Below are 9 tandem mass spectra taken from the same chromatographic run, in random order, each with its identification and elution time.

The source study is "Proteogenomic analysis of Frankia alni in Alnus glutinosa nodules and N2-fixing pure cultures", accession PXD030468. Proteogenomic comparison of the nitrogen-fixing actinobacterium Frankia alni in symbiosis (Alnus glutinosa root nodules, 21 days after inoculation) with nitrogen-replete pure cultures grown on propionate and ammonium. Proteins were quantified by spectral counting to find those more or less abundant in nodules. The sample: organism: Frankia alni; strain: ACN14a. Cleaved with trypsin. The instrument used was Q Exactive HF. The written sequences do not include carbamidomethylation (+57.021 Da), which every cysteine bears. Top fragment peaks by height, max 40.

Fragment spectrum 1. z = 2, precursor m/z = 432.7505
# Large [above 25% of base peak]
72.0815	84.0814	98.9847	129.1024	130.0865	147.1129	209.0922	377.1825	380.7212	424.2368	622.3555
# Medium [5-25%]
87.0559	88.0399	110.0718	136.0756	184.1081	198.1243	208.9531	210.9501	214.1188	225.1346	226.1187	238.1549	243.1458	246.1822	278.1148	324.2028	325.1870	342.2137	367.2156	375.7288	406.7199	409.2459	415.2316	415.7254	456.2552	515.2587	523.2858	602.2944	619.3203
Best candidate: NKVNYVK
Confidence: almost certain
Alternatives: nothing close
Ion assignments:
mz,ion
72.0815,imm. V
84.0814,imm. K-17
87.0559,a1
129.1024,y1-18
130.0865,y1-17
136.0756,imm. Y
147.1129,y1
214.1188,int. VN
225.1346,b2-18
226.1187,b2-17
243.1458,b2
246.1822,y2
278.1148,int. NY
324.2028,b3-18
325.1870,b3-17
342.2137,b3
367.2156,y6-17^2
375.7288,y6^2
377.1825,int. VNY
409.2459,y3
424.2368,parent-17^2
456.2552,b4
523.2858,y4
602.2944,b5-17
619.3203,b5
622.3555,y5
Recorded at 8.0 min

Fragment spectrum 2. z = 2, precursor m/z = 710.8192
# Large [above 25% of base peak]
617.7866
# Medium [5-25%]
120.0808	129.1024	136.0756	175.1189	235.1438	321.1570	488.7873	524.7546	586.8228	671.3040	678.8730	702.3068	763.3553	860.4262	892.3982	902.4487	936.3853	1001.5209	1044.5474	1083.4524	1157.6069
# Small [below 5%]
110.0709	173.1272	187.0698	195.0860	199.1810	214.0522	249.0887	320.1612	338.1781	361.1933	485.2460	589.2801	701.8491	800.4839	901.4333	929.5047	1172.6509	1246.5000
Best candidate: ADGEREFMFYR
Confidence: almost certain
Alternatives: nothing close
Ion assignments:
mz,ion
120.0808,imm. F
136.0756,imm. Y
175.1189,y1
187.0698,b2
321.1570,y2-17
338.1781,y2
485.2460,y3
524.7546,y7^2
589.2801,y8^2
617.7866,y9^2
702.3068,parent-17^2
763.3553,y5
892.3982,y6
936.3853,b8
1083.4524,b9
1246.5000,b10
Recorded at 40.2 min

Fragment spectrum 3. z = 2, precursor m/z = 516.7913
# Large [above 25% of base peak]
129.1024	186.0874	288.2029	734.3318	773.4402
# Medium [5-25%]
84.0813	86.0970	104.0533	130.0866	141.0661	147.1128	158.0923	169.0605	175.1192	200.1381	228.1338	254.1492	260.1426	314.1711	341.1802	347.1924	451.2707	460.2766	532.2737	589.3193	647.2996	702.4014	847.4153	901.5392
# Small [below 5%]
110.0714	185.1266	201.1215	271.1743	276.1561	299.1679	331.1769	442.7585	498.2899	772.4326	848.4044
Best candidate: MKALEIAEK
Confidence: almost certain
Alternatives: nothing close
Ion assignments:
mz,ion
84.0813,imm. K-17
86.0970,imm. L/I
104.0533,imm. M
129.1024,y1-18
130.0866,y1-17
147.1128,y1
260.1426,b2
276.1561,y2
314.1711,int. ALE
331.1769,b3
347.1924,y3
442.7585,y8-17^2
451.2707,y8^2
460.2766,y4
589.3193,y5
702.4014,y6
773.4402,y7
901.5392,y8
Recorded at 24.2 min

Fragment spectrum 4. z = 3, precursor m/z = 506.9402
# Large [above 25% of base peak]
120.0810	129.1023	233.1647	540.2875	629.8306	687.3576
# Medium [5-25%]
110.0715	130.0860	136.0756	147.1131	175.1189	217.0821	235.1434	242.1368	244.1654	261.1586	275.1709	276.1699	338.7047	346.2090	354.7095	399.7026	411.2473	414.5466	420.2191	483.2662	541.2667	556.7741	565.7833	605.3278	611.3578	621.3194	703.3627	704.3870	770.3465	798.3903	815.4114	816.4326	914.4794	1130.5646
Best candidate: LFKSEVQFGHAGAK
Confidence: almost certain
Alternatives: nothing close
Ion assignments:
mz,ion
110.0715,imm. H
120.0810,imm. F
129.1023,y1-18
130.0860,y1-17
147.1131,y1
217.0821,int. SE
233.1647,a2
242.1368,y5^2
261.1586,b2
275.1709,y3
276.1699,int. FK
346.2090,y4
399.7026,y8-17^2
420.2191,y12^3
483.2662,y5
540.2875,y6
556.7741,y11-18^2
565.7833,y11^2
605.3278,b5
621.3194,y12-17^2
629.8306,y12^2
687.3576,y7
703.3627,y13^2
704.3870,b6
798.3903,y8-17
815.4114,y8
914.4794,y9
1130.5646,y11
Recorded at 24.7 min

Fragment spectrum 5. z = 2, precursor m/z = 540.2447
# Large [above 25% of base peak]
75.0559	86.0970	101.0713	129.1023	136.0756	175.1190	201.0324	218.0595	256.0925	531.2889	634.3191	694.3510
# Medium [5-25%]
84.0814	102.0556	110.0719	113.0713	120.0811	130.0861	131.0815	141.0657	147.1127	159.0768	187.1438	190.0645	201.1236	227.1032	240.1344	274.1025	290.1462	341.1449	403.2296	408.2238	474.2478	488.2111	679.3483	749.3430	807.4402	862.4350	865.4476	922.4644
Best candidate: GCLDPENFK
Confidence: almost certain
Alternatives: nothing close
Ion assignments:
mz,ion
84.0814,imm. K-17
86.0970,imm. L/I
102.0556,imm. E
120.0811,imm. F
129.1023,y1-18
130.0861,y1-17
147.1127,y1
190.0645,a2
218.0595,b2
341.1449,int. PEN
408.2238,y3
488.2111,int. PENF
634.3191,y5
749.3430,y6
862.4350,y7
Recorded at 34.2 min

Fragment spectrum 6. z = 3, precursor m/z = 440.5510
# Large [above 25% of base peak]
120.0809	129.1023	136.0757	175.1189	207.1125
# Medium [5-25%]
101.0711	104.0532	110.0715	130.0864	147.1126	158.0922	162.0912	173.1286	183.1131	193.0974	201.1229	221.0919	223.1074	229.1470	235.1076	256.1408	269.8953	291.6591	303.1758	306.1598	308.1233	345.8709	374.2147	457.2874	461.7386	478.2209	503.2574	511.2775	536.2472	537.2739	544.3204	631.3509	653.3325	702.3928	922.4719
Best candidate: FSYGYASSPGKR
Confidence: almost certain
Alternatives: nothing close
Ion assignments:
mz,ion
120.0809,imm. F
136.0757,imm. Y
158.0922,y1-17
175.1189,y1
193.0974,int. YG-28
207.1125,a2
221.0919,int. YG
229.1470,y4^2
235.1076,b2
308.1233,int. SYG
457.2874,y4
461.7386,y9^2
544.3204,y5
631.3509,y6
702.3928,y7
922.4719,y9
Recorded at 22.6 min

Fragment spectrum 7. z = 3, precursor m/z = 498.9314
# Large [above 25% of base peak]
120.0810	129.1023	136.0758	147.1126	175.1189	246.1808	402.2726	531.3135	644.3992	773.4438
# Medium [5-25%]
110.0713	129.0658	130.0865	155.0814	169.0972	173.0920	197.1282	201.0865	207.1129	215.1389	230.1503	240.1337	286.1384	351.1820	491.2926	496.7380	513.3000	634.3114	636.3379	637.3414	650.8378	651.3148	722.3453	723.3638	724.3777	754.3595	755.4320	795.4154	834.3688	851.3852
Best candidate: TKNYSGAELEGVVK
Confidence: almost certain
Alternatives: nothing close
Ion assignments:
mz,ion
129.0658,int. GA
129.1023,y1-18
130.0865,y1-17
136.0758,imm. Y
147.1126,y1
173.0920,int. AE-28
201.0865,int. AE
230.1503,b2
246.1808,y2
286.1384,int. EGV
402.2726,y4
513.3000,y5-18
531.3135,y5
644.3992,y6
651.3148,b6
722.3453,b7
755.4320,y7-18
773.4438,y7
834.3688,b8-17
851.3852,b8
Recorded at 28.7 min

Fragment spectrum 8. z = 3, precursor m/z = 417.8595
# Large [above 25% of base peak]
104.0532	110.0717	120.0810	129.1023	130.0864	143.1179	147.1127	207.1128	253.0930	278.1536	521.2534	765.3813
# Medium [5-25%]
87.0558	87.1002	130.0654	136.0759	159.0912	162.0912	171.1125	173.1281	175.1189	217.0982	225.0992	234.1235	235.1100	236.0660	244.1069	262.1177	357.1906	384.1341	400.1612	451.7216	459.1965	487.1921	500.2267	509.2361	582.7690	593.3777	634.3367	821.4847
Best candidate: SFDHMLGWMK
Confidence: almost certain
Alternatives: nothing close
Ion assignments:
mz,ion
104.0532,imm. M
110.0717,imm. H
120.0810,imm. F
129.1023,y1-18
130.0864,y1-17
143.1179,int. LG-28
147.1127,y1
159.0912,imm. W
171.1125,int. LG
207.1128,a2
217.0982,b2-18
225.0992,int. DH-28
235.1100,b2
244.1069,int. GW
253.0930,int. DH
278.1536,y2
357.1906,int. LGW
384.1341,int. DHM
400.1612,int. FDH
451.7216,y7^2
459.1965,a4
487.1921,b4
500.2267,y8-18^2
509.2361,y8^2
521.2534,y4
582.7690,y9^2
634.3367,y5
765.3813,y6
Recorded at 50.4 min

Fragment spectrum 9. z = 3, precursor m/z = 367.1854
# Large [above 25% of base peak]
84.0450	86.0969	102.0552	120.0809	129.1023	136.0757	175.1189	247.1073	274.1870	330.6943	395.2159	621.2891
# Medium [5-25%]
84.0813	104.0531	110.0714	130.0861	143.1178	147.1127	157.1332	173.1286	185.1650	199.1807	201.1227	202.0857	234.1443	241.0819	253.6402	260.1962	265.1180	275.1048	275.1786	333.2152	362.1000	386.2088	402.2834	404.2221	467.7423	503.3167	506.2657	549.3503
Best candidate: EYEEFKVR
Confidence: almost certain
Alternatives: nothing close
Ion assignments:
mz,ion
84.0450,imm. E-18
84.0813,imm. K-17
102.0552,a1
120.0809,imm. F
136.0757,imm. Y
175.1189,y1
265.1180,a2
274.1870,y2
275.1048,b2-18
275.1786,y4^2
330.6943,y5-18^2
395.2159,y6-18^2
402.2834,y3
404.2221,y6^2
549.3503,y4
Recorded at 26.1 min